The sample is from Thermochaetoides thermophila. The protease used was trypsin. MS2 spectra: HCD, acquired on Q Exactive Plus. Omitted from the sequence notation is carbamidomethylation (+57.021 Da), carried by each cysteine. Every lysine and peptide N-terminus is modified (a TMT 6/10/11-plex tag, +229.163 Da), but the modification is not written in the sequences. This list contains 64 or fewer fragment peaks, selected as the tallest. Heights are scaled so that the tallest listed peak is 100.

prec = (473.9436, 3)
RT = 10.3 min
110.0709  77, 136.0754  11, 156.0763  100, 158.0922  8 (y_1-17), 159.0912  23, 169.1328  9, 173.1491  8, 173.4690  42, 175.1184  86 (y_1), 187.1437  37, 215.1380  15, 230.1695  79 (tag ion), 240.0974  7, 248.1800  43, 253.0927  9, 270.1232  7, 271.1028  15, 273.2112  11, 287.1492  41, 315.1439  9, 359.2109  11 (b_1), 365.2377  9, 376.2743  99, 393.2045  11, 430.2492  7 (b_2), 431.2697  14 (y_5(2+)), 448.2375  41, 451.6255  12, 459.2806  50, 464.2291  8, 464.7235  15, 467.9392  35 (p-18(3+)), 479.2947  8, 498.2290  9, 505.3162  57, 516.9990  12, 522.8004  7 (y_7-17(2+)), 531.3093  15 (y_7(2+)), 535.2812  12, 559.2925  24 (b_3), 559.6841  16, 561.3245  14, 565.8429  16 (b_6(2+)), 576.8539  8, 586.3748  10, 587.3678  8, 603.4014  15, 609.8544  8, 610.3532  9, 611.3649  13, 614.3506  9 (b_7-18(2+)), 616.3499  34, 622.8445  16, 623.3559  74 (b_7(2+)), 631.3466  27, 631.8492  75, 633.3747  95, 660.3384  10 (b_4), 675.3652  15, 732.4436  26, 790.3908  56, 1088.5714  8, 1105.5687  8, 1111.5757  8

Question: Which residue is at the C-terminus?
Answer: The residue is arginine (R).

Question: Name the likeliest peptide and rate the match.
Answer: EAETLKDR
Certainty: 95%

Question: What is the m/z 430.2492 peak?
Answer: Assignment for m/z 430.2492: b_2, i.e. the first 2 residues (EA), charge 1+.

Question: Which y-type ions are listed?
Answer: y1, y5 and y7.

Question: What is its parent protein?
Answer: G protein beta subunit-like protein (CTHT_0026600, G0S6L1, Chaetomium thermophilum), residues 24 to 31.

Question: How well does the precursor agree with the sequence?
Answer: With a calculated m/z of 473.9451, the error comes to -3.2 ppm.